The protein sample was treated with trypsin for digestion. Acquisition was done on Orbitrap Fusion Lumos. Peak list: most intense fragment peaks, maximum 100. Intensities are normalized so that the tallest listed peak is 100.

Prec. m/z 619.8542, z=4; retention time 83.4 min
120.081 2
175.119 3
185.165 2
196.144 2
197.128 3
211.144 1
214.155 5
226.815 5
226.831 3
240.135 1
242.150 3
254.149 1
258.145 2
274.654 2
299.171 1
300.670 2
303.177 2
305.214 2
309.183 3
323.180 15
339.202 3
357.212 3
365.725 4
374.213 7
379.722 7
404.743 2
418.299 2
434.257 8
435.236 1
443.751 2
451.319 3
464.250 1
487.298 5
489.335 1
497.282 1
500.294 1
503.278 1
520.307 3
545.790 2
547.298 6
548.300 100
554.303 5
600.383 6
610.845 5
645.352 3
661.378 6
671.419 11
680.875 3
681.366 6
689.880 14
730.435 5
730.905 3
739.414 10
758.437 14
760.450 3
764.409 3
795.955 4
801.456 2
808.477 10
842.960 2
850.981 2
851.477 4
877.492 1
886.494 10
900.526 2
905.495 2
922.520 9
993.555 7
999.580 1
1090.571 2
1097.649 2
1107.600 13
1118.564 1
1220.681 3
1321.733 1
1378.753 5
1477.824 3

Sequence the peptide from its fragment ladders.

Precursor m/z 619.8542, charge 4+, neutral mass 2475.388 Da.

y ions, from the C-terminus, starting at water plus a proton (19.018):
y1 175.119: +156.101 = R
y2 303.177: +128.058 = Q
y3 374.213: +71.036 = A
y4 487.298: +113.085 = L/I
y5 600.383: +113.085 = L/I
y6 671.419: +71.036 = A
y7 808.477: +137.058 = H
y8 922.520: +114.043 = N
y9 993.555: +71.035 = A
y10 1107.600: +114.045 = N
y11 1220.681: +113.081 = L/I
y12 1321.733: +101.052 = T
y13 1378.753: +57.020 = G
y14 1477.824: +99.071 = V
Delta (MH+ - last y): 998.57 = a gap that this step does not resolve

From a start of one proton (1.007), the b ions read from the N-terminal end:
b1 434.257: +433.250 = E with the terminal +304.21
b2 548.300: +114.043 = N
b3 645.352: +97.052 = P
b4 758.437: +113.085 = L/I
b5 886.494: +128.057 = Q
b6 999.580: +113.086 = L/I

The match is [+304.2071]-ENPLQIVGTINANHALLAQR (calculated mass 2475.388 Da). The ladders do not distinguish L from I.

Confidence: very strong
Annotated peaks: 548.300 [b2], 758.437 [b4], 689.880 [y13^2], 1107.600 [y10], 671.419 [y6], 808.477 [y7], 886.494 [b5], 739.414 [y14^2], 922.520 [y8], 434.257 [b1], 993.555 [y9], 374.213 [y3], 681.366 [y13-NH3^2], 600.383 [y5], 487.298 [y4], 1378.753 [y13], 554.303 [y10^2], 214.155 [int LQ-CO], 610.845 [y11^2], 851.477 [y16-NH3^2], 795.955 [y15^2], 680.875 [y13-H2O^2], 1220.681 [y11], 175.119 [y1], 1477.824 [y14], 242.150 [int LQ], 339.202 [int PLQ], 645.352 [b3], 730.905 [y14-NH3^2], 520.307 [a2], 545.790 [y10-NH3^2], 1090.571 [y10-NH3], 404.743 [y7^2], 850.981 [y16-H2O^2], 305.214 [cleaved tag], 258.145 [int VGT], 303.177 [y2], 905.495 [y8-NH3], 999.580 [b6], 497.282 [y9^2], 211.144 [int PL], 240.135 [int VGT-H2O], 1321.733 [y12], 299.171 [int INA]
Further peaks fit a co-eluting peptide: [+304.2071]-ELNVPVVALSQLNR (3+), giving 661.378 [b3], 760.450 [b4], 801.456 [y7], 900.526 [y8]